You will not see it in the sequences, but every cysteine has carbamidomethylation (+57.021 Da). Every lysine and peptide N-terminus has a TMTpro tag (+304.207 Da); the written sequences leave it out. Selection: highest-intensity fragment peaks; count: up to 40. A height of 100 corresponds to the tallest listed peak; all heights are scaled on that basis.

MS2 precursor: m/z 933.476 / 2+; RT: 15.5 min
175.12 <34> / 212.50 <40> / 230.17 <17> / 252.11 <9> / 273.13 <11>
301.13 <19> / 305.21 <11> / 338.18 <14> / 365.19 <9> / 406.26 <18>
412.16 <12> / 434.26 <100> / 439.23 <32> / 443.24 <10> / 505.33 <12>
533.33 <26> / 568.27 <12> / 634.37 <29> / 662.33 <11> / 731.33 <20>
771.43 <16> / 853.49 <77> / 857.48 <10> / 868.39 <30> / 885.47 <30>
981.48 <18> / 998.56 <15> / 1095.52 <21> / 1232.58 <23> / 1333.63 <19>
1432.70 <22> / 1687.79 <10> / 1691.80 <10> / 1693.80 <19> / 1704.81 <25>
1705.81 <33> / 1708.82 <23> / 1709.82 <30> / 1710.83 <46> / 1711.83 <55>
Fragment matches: 175.12 y_1; 338.18 y_2; 439.23 y_3; 568.27 y_4; 731.33 y_5; 868.39 y_6; 981.48 y_7; 1095.52 y_8; 1232.58 y_9; 1333.63 y_10; 1432.70 y_11; 434.26 b_1; 533.33 b_2; 634.37 b_3; 771.43 b_4; 885.47 b_5; 998.56 b_6; 406.26 a_1; 505.33 a_2; 857.48 a_5; 252.11 internal-HN; 273.13 internal-HY-CO; 301.13 internal-HY; 365.19 internal-HNI; 305.21 intact tag
Leading candidate: EVTHNIHYETYR (almost certain, 99%)
Molecular formula: C77[13C]7H125N21[15N]2O25; Calculated mass: 1864.9393 Da; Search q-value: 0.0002; Precursor neutral mass: 1864.937 Da; Order not shown by the fragments: none

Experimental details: The sample comes from Rattus norvegicus. The sample: material: whole brain. Peptides were generated by digestion with trypsin. Instrument: Orbitrap Fusion (fragmentation by HCD).